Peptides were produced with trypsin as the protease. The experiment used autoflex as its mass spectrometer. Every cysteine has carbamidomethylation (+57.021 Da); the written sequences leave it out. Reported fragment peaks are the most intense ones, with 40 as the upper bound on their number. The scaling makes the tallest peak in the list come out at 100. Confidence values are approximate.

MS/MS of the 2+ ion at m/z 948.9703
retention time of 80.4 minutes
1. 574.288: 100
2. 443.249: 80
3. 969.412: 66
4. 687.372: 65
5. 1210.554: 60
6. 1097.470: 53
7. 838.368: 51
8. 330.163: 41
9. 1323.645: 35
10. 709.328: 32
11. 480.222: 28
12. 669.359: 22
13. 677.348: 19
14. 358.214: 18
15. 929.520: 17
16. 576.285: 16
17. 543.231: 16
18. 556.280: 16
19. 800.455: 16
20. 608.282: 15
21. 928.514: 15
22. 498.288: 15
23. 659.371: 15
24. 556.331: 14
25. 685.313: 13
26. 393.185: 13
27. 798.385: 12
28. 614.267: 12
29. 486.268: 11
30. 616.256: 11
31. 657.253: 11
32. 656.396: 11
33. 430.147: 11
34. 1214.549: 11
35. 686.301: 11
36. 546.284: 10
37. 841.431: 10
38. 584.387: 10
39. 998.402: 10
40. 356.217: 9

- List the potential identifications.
  SELLMIIQMETQSSMR, very high

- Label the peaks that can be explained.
  - y3, 393.185
- y4, 480.222
- y5, 608.282
- y6, 709.328
- y7, 838.368
- y8, 969.412
- y9, 1097.470
- y10, 1210.554
- y11, 1323.645
- b3, 330.163
- b4, 443.249
- b5, 574.288
- b6, 687.372
- b7, 800.455
- b8, 928.514
- b5-H2O, 556.280
- b6-H2O, 669.359
- int. ELL, 356.217
- int. LLM, 358.214
- b8 M+1, 929.520

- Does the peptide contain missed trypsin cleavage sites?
  There are none.